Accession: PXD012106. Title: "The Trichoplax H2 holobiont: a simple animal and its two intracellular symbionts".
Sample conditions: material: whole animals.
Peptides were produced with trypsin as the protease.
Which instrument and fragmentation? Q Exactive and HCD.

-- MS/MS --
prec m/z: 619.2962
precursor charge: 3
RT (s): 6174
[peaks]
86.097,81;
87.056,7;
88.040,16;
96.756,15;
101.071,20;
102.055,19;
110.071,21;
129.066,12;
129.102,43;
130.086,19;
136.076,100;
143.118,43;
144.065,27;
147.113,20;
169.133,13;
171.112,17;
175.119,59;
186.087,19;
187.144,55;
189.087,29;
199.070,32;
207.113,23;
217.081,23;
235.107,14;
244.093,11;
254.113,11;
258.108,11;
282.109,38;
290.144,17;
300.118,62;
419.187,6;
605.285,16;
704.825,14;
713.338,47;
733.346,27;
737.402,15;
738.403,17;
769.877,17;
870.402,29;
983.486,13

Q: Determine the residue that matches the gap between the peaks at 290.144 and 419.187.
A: Peak-to-peak difference 129.043; matches glutamate (E), residue mass 129.043.

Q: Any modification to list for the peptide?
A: None.

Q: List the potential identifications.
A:
* DTTIGQEQLHQSVEDR (99%)

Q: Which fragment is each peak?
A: 86.097 L/I immonium | 88.040 a1 | 101.071 Q immonium | 102.055 E immonium | 110.071 H immonium | 143.118 IG-CO internal | 171.112 IG internal | 175.119 y1 | 186.087 GQ internal | 189.087 a2 | 199.070 b2-H2O | 217.081 b2 | 258.108 QE internal | 290.144 y2 | 300.118 b3-H2O | 419.187 y3 | 605.285 y5 | 704.825 y12-NH3^2+ | 713.338 y12^2+ | 733.346 y6 | 769.877 y13^2+ | 870.402 y7 | 983.486 y8

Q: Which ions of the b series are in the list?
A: b2.

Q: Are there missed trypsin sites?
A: None.